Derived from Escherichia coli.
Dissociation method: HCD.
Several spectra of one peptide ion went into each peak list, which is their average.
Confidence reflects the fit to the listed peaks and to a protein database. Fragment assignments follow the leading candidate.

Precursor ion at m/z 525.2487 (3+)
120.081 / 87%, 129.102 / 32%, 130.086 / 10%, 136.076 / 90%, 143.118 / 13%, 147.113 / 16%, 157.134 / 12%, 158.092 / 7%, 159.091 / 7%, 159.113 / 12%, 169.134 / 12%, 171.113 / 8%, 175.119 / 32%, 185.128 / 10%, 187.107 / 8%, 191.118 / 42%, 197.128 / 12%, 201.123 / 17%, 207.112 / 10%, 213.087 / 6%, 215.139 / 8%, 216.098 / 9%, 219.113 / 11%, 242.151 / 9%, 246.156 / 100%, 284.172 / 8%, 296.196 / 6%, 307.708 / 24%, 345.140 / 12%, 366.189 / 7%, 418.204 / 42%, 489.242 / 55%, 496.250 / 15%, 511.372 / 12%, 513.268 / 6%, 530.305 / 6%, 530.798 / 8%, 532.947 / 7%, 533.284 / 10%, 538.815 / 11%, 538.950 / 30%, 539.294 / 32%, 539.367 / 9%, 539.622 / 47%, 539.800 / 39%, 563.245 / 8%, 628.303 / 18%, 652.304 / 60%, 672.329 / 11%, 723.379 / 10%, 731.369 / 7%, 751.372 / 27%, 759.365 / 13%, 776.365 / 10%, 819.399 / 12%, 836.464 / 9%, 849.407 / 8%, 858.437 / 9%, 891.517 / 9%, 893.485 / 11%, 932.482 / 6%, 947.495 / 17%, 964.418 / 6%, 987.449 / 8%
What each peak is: {"y1": 175.119, "y2": 246.156, "y4": 418.204, "y5": 489.242, "y6": 652.304, "y7": 751.372, "b2": 219.113, "y1-NH3": 158.092, "y9-H2O": 947.495, "b7-CH4SO": 759.365, "b8-CH4SO": 858.437, "a2": 191.118, "int TL-H2O": 197.128, "int TL": 215.139, "immonium F": 120.081, "immonium Y": 136.076}
Proposed sequence: AFNEM[Oxidation]TLVYAGDAR
Est. probability: 99%
Not ruled out: none in contention
PTMs: oxidation on M5; Explained intensity: 50%; Order taken from the database: A1-F2, N3-L7, G11-D12